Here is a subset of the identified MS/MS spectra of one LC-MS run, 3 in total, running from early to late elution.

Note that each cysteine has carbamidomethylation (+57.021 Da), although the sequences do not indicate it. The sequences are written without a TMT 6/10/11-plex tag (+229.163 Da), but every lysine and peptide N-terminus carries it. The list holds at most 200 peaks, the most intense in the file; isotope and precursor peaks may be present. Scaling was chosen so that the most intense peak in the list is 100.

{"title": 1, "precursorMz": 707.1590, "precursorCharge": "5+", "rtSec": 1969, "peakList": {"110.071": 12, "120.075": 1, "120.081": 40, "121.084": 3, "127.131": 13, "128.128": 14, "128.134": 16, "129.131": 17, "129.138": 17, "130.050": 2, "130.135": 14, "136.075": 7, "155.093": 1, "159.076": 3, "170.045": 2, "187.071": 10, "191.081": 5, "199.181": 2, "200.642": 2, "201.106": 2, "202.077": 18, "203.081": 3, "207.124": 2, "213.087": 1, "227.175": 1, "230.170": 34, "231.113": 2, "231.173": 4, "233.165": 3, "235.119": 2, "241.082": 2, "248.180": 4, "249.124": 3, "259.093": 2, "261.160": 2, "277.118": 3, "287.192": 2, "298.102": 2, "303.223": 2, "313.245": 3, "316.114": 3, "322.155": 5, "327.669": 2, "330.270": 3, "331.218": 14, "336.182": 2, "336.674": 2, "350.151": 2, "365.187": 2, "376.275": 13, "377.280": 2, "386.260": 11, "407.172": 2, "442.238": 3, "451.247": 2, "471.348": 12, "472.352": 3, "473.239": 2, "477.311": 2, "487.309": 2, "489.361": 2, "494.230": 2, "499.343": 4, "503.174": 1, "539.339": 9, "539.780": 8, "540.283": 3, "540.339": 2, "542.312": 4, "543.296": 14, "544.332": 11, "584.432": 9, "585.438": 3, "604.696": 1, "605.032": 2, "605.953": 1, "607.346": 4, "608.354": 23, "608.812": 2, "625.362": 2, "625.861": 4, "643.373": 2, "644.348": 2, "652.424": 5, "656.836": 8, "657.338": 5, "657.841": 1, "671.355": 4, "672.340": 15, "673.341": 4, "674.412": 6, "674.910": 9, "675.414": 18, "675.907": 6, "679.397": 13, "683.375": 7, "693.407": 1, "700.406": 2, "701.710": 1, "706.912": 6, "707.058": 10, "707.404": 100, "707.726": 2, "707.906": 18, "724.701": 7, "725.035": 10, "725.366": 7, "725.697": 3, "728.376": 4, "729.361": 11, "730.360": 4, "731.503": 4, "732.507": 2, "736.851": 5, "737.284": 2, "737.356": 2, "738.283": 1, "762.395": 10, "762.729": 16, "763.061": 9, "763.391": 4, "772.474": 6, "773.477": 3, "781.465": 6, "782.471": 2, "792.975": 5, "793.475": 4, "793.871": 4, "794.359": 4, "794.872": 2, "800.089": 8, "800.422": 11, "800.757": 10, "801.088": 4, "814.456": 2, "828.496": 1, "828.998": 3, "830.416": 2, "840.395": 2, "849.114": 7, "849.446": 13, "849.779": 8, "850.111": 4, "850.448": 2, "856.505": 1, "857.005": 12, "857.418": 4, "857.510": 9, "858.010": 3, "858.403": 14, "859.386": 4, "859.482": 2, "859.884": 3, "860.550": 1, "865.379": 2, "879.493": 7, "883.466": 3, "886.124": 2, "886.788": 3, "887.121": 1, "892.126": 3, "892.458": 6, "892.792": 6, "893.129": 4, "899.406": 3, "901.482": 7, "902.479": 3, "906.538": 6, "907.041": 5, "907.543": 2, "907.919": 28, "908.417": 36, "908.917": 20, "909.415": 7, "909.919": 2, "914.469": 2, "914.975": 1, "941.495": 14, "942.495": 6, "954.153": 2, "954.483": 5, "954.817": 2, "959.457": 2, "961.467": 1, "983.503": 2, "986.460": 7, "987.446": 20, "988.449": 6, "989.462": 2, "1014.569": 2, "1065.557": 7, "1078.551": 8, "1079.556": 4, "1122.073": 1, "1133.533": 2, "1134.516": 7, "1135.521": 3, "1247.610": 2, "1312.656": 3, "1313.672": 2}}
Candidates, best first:
1. TPN[Deamidated]EGEEFLLKPMNCPHHCEIYK (confidence 95%)
PTMs: deamidation on N3
Calculated monoisotopic mass: 3530.7605 Da
Matched intensity: 60%
Order not fixed by the main ion series: P2-N3, P16-H17
Peak annotations:
  110.071 imm(H)
  120.081 imm(F)
  121.084 imm(F) isotope
  127.131 reporter ion
  128.128 reporter ion
  128.134 reporter ion
  129.131 reporter ion
  129.138 reporter ion
  130.135 reporter ion
  136.075 imm(Y)
  159.076 internal EG-CO
  187.071 internal EG
  199.181 internal LL-CO
  207.124 internal PH-CO
  213.087 internal PN[Deamidated]
  227.175 internal LL
  230.170 cleaved tag
  231.173 cleaved tag isotope
  233.165 internal FL-CO
  235.119 internal PH
  241.082 internal EE-H2O
  249.124 internal EF-CO
  259.093 internal EE
  261.160 internal FL
  277.118 internal EF
  298.102 internal EGE-H2O
  303.223 a1
  316.114 internal EGE
  331.218 b1
  376.275 y1
  377.280 y1 isotope
  471.348 internal LK
  472.352 internal LK isotope
  503.174 internal PMNC
  539.339 y2
  539.780 y6++
  540.283 y6++ isotope
  540.339 y2 isotope
  543.296 b3
  584.432 internal LLK
  585.438 internal LLK isotope
  644.348 a4
  652.424 y3
  656.836 y8++
  657.338 y8++ isotope
  657.841 y8++ 2nd isotope
  672.340 b4
  673.341 b4 isotope
  724.701 y13+++
  725.035 y13+++ isotope
  725.366 y13+++ 2nd isotope
  725.697 y13+++ 3rd isotope
  729.361 b5
  730.360 b5 isotope
  731.503 internal FLLK
  732.507 internal FLLK isotope
  736.851 y9++
  737.284 internal PMNCPH
  737.356 y9++ isotope
  738.283 internal PMNCPH isotope
  762.395 y14+++
  762.729 y14+++ isotope
  763.061 y14+++ 2nd isotope
  763.391 y14+++ 3rd isotope
  781.465 y4
  782.471 y4 isotope
  793.871 y10++
  800.089 y15+++
  800.422 y15+++ isotope
  800.757 y15+++ 2nd isotope
  801.088 y15+++ 3rd isotope
  840.395 b6-H2O
  849.114 y16+++
  849.446 y16+++ isotope
  849.779 y16+++ 2nd isotope
  850.111 y16+++ 3rd isotope
  858.403 b6
  859.386 y11++
  859.884 y11++ isotope
  892.126 y17+++
  892.458 y17+++ isotope
  892.792 y17+++ 2nd isotope
  893.129 y17+++ 3rd isotope
  899.406 y12-NH3++
  907.919 y12++
  908.417 y12++ isotope
  908.917 y12++ 2nd isotope
  909.415 y12++ 3rd isotope
  941.495 y5
  942.495 y5 isotope
  954.153 y19+++
  954.483 y19+++ isotope
  954.817 y19+++ 2nd isotope
  959.457 a7
  987.446 b7
  988.449 b7 isotope
  989.462 b7 2nd isotope
  1078.551 y6
  1079.556 y6 isotope
  1134.516 b8
  1135.521 b8 isotope
  1312.656 y8

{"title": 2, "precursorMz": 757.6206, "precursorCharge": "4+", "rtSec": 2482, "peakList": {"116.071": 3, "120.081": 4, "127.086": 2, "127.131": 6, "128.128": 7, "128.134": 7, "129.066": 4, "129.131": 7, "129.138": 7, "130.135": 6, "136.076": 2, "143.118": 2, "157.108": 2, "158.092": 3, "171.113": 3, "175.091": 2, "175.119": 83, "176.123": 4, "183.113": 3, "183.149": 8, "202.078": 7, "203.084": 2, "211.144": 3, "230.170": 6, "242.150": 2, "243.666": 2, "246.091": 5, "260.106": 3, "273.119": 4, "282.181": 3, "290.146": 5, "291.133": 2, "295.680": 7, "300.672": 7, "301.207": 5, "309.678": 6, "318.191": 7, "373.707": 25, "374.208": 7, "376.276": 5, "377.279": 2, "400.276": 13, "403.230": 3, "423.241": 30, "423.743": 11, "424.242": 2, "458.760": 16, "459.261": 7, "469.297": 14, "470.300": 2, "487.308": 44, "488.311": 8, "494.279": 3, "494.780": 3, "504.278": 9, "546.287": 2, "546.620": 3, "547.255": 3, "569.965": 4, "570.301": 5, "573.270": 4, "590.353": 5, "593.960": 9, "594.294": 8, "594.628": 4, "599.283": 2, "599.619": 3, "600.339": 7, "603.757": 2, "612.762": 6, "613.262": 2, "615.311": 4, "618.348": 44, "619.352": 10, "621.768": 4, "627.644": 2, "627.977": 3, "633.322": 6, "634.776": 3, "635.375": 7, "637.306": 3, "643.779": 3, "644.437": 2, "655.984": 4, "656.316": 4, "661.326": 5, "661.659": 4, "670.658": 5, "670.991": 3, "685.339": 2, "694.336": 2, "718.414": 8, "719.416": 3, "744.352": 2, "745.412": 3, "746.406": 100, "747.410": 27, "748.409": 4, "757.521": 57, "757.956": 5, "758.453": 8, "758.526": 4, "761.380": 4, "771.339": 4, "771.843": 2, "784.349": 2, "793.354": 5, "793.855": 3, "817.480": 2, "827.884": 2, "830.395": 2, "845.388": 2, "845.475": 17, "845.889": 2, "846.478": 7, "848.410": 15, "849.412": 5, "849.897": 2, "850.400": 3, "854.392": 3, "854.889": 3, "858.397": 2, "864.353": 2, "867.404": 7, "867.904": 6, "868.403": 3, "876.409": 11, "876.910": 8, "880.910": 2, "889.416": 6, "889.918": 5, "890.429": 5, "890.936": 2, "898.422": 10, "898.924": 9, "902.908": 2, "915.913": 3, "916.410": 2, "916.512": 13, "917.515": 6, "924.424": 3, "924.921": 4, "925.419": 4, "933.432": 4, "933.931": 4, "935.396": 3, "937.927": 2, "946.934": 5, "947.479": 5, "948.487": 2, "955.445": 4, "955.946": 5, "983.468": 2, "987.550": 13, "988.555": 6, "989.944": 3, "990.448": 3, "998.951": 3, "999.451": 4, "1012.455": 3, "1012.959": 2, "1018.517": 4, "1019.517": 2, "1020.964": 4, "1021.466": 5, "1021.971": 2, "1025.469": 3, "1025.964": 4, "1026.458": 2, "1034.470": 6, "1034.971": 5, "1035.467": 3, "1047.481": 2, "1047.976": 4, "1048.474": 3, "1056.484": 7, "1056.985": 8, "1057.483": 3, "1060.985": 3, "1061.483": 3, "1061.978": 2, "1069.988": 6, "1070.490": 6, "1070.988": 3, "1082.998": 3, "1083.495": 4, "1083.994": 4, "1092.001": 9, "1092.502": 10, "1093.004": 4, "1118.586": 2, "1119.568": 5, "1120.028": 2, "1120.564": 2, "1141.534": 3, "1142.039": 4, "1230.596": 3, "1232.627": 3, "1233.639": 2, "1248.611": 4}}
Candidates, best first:
1. AVSMQVAAMNPIALDETAVSQETIDR and a calcium ion in place of two protons (+37.947 Da), position not fixed by the fragments (confidence 90%)
Peak annotations:
  127.131 reporter ion
  128.128 reporter ion
  128.134 reporter ion
  129.131 reporter ion
  129.138 reporter ion
  130.135 reporter ion
  143.118 internal VA-CO
  157.108 y1-H2O
  158.092 y1-NH3
  171.113 internal VA
  175.091 internal AM-CO
  175.119 y1
  176.123 y1 isotope
  183.149 internal PI-CO
  203.084 internal AM
  211.144 internal PI
  230.170 cleaved tag
  242.150 internal VAA
  246.091 internal MN
  260.106 internal MQ
  273.119 y2-NH3
  282.181 internal PIA
  290.146 y2
  301.207 b1
  400.276 b2
  403.230 y3
  469.297 b3-H2O
  470.300 b3-H2O isotope
  487.308 b3
  488.311 b3 isotope
  504.278 y4
  590.353 a4
  600.339 b4-H2O
  615.311 y5-H2O
  618.348 b4
  619.352 b4 isotope
  633.322 y5
  718.414 a5
  719.416 a5 isotope
  744.352 y6-NH3
  746.406 b5
  747.410 b5 isotope
  748.409 b5 2nd isotope
  761.380 y6
  784.349 y14-H2O++
  793.354 y14++
  793.855 y14++ isotope
  817.480 a6
  830.395 y7-H2O
  845.475 b6
  846.478 b6 isotope
  848.410 y7
  849.412 y7 isotope
  849.897 y15++
  850.400 y15++ isotope
  889.416 y16-H2O++
  889.918 y16-H2O++ isotope
  898.422 y16++
  898.924 y16++ isotope
  916.512 b7
  917.515 b7 isotope
  946.934 y17-NH3++
  947.479 y8
  948.487 y8 isotope
  955.445 y17++
  955.946 y17++ isotope
  987.550 b8
  988.555 b8 isotope
  1012.455 y18-NH3++
  1012.959 y18-NH3++ isotope
  1018.517 y9
  1019.517 y9 isotope
  1020.964 y18++
  1021.466 y18++ isotope
  1021.971 y18++ 2nd isotope
  1047.481 y19-H2O++
  1047.976 y19-NH3++
  1048.474 y19-NH3++ isotope
  1056.484 y19++
  1056.985 y19++ isotope
  1057.483 y19++ 2nd isotope
  1082.998 y20-H2O++
  1083.495 y20-H2O++ isotope
  1083.994 y20-H2O++ 2nd isotope
  1092.001 y20++
  1092.502 y20++ isotope
  1093.004 y20++ 2nd isotope
  1118.586 b9
  1119.568 y10
  1120.564 y10 isotope
  1141.534 y21++
  1142.039 y21++ isotope
  1230.596 y11-H2O
  1232.627 b10
  1233.639 b10 isotope
  1248.611 y11

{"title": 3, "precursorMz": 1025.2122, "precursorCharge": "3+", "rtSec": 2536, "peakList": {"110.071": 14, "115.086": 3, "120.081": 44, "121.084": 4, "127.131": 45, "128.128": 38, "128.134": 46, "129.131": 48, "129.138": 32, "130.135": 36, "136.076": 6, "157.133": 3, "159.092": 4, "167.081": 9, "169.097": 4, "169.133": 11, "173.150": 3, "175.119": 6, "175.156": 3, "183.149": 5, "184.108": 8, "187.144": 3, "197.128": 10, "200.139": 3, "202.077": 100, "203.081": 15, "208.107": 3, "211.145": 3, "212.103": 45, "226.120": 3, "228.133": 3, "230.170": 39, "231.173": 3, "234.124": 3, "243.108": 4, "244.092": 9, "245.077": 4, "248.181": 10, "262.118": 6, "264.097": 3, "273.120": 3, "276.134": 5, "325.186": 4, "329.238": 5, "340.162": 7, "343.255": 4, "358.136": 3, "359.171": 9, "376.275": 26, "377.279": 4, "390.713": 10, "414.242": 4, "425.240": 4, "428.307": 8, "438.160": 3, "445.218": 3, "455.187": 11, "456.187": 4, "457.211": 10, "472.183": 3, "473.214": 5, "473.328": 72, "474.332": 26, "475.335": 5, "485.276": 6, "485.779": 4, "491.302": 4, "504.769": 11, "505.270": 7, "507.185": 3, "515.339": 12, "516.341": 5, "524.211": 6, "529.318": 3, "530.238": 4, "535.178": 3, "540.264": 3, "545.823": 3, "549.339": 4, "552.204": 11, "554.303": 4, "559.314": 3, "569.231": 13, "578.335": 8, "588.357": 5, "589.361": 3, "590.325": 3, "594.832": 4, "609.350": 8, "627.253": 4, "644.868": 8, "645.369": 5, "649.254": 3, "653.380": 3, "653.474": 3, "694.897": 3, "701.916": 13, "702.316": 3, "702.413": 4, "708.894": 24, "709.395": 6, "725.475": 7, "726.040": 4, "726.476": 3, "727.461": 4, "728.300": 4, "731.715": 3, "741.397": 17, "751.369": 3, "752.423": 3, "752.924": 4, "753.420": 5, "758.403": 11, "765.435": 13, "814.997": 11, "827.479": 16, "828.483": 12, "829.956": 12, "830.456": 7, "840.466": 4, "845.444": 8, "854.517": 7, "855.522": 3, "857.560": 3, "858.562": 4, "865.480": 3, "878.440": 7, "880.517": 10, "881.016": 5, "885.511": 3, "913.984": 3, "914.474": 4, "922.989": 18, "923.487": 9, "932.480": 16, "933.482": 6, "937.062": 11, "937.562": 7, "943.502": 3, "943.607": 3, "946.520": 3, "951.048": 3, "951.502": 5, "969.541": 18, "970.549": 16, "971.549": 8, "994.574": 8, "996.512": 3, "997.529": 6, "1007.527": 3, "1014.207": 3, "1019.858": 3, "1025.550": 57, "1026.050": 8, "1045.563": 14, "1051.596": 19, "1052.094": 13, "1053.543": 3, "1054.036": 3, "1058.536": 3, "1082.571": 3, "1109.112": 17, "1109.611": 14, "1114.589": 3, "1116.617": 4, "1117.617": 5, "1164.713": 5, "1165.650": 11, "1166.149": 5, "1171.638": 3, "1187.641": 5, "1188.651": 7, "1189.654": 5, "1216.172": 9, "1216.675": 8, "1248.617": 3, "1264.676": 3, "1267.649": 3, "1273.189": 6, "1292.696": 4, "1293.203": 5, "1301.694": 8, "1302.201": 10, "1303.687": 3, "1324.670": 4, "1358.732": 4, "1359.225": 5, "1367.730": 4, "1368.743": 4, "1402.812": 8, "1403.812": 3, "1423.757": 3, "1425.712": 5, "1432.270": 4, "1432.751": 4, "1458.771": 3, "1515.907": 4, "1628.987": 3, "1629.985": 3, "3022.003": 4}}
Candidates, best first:
1. VVSPLEDFANGAFQPVLDDPAADPK at M+3 (confidence 99%)
PTMs: only the fixed ones
Calculated monoisotopic mass: 3069.6065 Da
Matched intensity: 37%
Order not fixed by the main ion series: P4-L5, G11-D19, P20-A22
Peak annotations:
  120.081 imm(F)
  121.084 imm(F) isotope
  127.131 reporter ion
  128.128 reporter ion
  128.134 reporter ion
  129.131 reporter ion
  129.138 reporter ion
  130.135 reporter ion
  230.170 cleaved tag
  231.173 cleaved tag isotope
  243.108 internal ANG
  276.134 internal GAF
  325.186 internal QPV
  329.238 b1
  376.275 y1
  377.279 y1 isotope
  414.242 y6++
  425.240 internal PVLD
  428.307 b2
  473.328 y2
  474.332 y2 isotope
  475.335 y2 2nd isotope
  515.339 b3
  516.341 b3 isotope
  540.264 internal PVLDD
  588.357 y3
  589.361 y3 isotope
  725.475 b5
  726.476 b5 isotope
  827.479 y6
  828.483 y6 isotope
  854.517 b6
  855.522 b6 isotope
  969.541 b7
  970.549 b7 isotope
  971.549 b7 2nd isotope
  1116.617 b8
  1117.617 b8 isotope
  1187.641 b9
  1188.651 b9 isotope
  1189.654 b9 2nd isotope
  1301.694 b10

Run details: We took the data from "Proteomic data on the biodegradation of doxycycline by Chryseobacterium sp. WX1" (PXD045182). The specimen is from Chryseobacterium sp. P567. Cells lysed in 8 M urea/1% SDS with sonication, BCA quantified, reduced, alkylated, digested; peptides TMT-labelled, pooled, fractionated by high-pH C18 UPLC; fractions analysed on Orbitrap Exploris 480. Recorded for this sample: strain: WX1; material: cells; time: 24 h; medium: doxycycline degradation medium. The proteins were cleaved with trypsin. The instrument was Orbitrap Exploris 480, and the fragmentation method was HCD.